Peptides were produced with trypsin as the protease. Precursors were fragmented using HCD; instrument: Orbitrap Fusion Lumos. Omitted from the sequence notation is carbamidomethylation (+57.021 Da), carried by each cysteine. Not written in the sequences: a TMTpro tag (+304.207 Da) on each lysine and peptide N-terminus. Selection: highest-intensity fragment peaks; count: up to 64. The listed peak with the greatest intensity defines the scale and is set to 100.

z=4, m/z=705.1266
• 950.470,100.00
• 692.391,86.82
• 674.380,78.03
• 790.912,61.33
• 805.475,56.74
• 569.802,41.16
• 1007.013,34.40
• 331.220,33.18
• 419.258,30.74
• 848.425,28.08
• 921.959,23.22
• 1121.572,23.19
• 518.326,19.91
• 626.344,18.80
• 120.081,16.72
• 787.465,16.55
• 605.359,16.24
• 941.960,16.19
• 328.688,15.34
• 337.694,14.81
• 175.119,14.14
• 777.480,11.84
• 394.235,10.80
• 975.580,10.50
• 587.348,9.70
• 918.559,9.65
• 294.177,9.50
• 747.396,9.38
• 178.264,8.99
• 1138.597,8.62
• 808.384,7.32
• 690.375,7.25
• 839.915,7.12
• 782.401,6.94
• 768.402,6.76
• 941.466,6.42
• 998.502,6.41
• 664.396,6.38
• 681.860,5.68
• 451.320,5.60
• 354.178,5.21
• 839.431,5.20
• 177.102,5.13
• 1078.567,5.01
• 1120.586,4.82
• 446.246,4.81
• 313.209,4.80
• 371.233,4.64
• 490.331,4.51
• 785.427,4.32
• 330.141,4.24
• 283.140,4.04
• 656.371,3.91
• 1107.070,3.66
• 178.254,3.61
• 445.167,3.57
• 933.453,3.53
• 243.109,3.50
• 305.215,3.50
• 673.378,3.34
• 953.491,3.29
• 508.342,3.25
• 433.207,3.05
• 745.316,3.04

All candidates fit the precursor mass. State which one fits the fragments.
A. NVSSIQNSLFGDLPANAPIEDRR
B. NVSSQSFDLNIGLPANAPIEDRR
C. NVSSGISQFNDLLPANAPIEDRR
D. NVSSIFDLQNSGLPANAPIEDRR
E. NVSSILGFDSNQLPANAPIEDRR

The peptide is NVSSILGFDSNQLPANAPIEDRR (E).

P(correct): 99%
Assigned peaks: F immonium = 120.081, y1 = 175.119, int NQ = 243.109, int PAN = 283.140, intact tag = 305.215, y2-H2O = 313.209, int SNQ = 330.141, y2 = 331.220, int PANA = 354.178, b1 = 419.258, int LGFD = 433.207, int DSNQ = 445.167, y3 = 446.246, a2 = 490.331, b2 = 518.326, y10^2 = 569.802, b3-H2O = 587.348, b3 = 605.359, y11^2 = 626.344, a4 = 664.396, b4-H2O = 674.380, y12-NH3^2 = 681.860, y12^2 = 690.375, b4 = 692.391, y13^2 = 747.396, y6-NH3 = 768.402, a5 = 777.480, y14-NH3^2 = 782.401, y6 = 785.427, b5-H2O = 787.465, y14^2 = 790.912, b5 = 805.475, y7-NH3 = 839.431, y15-NH3^2 = 839.915, y15^2 = 848.425, b6 = 918.559, y16^2 = 921.959, y17-H2O^2 = 941.466, y17-NH3^2 = 941.960, y17^2 = 950.470, b7 = 975.580, y18-NH3^2 = 998.502, y18^2 = 1007.013, y20^2 = 1107.070, y10-H2O = 1120.586, y10-NH3 = 1121.572, y10 = 1138.597